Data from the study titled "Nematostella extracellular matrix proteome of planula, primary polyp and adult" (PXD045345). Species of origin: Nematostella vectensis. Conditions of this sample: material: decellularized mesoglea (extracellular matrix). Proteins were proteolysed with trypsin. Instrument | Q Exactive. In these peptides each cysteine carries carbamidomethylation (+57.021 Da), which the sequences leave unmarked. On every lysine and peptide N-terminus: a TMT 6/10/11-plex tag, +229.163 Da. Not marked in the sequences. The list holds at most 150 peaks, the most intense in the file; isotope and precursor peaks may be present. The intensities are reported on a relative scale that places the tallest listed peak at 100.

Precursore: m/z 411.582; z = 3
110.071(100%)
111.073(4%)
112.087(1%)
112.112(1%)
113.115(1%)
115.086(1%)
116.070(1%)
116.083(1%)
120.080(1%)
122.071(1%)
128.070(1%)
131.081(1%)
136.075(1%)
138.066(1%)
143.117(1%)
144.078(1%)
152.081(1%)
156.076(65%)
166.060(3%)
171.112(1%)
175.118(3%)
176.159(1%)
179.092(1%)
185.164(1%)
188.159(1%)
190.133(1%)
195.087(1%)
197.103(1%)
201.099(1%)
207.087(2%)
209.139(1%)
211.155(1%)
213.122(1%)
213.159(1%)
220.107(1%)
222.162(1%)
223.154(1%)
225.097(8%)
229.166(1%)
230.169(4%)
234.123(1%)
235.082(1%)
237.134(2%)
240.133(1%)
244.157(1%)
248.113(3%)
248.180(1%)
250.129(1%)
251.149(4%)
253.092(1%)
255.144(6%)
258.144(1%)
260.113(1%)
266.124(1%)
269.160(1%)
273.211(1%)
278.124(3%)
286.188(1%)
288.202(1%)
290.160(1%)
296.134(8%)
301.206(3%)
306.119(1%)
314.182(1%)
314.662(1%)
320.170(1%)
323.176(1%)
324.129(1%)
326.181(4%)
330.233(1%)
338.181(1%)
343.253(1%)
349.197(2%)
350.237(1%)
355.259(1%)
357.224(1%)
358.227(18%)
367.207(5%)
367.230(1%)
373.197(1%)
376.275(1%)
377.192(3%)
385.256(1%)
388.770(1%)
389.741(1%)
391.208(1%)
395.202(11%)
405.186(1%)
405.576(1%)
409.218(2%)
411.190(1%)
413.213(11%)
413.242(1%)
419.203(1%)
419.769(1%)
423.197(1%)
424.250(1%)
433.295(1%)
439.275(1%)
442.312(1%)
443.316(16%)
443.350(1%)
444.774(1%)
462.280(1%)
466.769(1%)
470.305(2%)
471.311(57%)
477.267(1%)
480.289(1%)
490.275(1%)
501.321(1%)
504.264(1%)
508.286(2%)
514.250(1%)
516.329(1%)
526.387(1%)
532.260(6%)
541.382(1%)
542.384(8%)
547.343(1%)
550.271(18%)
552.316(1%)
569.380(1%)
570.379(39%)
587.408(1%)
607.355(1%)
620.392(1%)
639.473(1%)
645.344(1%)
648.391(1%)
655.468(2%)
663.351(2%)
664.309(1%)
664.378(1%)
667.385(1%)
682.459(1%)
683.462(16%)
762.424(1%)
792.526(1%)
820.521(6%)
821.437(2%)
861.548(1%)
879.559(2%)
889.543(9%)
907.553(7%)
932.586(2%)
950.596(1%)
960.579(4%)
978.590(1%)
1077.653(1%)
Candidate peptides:
1. AGLVLHSAVH, 0.99
Modified residues: only the fixed ones
Molecular formula: C53[13C]4H94N15[15N]O14
Matched intensity: 87%
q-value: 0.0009
Neutral mass: 1231.724 Da
Specificity: one end was not made by the enzyme
Order not shown by the fragments: none
Ion assignments:
110.071 → imm. H
111.073 → imm. H isotope
138.066 → y1-18
143.117 → int. GL-28
156.076 → y1
171.112 → int. GL
185.164 → int. LV-28
197.103 → int. HS-28
207.087 → int. HS-18
213.159 → int. LV
223.154 → int. LH-28
225.097 → int. HS
230.169 → whole tag
237.134 → y2-18
240.133 → int. SAV-18
251.149 → int. LH
255.144 → y2
258.144 → int. SAV
273.211 → a1
278.124 → int. HSA-18
296.134 → int. HSA
301.206 → b1
320.170 → int. LHS-18
323.176 → y6-18^2+
326.181 → y3
330.233 → a2
338.181 → int. LHS
358.227 → b2
395.202 → y4-18
405.576 → p-18^3+
409.218 → int. LHSA
413.213 → y4
443.316 → a3
466.769 → y9^2+
471.311 → b3
532.260 → y5-18
542.384 → a4
550.271 → y5
570.379 → b4
645.344 → y6-18
655.468 → a5
663.351 → y6
683.462 → b5
762.424 → y7
792.526 → a6
820.521 → b6
879.559 → a7
889.543 → b7-18
907.553 → b7
950.596 → a8
960.579 → b8-18
978.590 → b8
1077.653 → b9